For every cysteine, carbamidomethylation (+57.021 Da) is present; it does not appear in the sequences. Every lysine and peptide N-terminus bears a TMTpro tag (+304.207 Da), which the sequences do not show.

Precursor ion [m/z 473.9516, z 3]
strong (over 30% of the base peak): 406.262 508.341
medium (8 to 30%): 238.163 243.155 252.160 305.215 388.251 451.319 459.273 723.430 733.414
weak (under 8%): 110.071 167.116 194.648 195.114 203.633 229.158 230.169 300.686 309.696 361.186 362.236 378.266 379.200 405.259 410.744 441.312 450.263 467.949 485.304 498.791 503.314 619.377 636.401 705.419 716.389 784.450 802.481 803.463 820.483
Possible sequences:
1) TPPPSQGK, very high, 99%
Elemental formula: C51[13C]14H108N12[15N]4O18; Monoisotopic mass: 1418.8379 Da; Cleavages seen: 7 of 7; Source protein: Myelin basic protein (MBP, P02686); Protein positions: 232-239
Marked peaks:
* 167.116 = internal-PP-CO
* 195.114 = internal-PP
* 305.215 = whole tag
* 378.266 = a1
* 379.200 = internal-PPPS
* 406.262 = b1
* 410.744 = y5^2+
* 450.263 = y6-H2O^2+
* 451.319 = y1
* 459.273 = y6^2+
* 467.949 = precursor-H2O^3+
* 485.304 = b2-H2O
* 498.791 = y7-H2O^2+
* 503.314 = b2
* 508.341 = y2
* 619.377 = y3-NH3
* 636.401 = y3
* 705.419 = y4-H2O
* 723.430 = y4
* 784.450 = b5
* 803.463 = y5-NH3
* 820.483 = y5

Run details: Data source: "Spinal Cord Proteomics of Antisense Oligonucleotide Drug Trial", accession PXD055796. Taxon: Homo sapiens. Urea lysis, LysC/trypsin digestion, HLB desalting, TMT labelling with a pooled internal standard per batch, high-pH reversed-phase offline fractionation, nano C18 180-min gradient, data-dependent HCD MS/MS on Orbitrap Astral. Proteolytic enzyme: trypsin. Run on Orbitrap Astral, fragmented with HCD.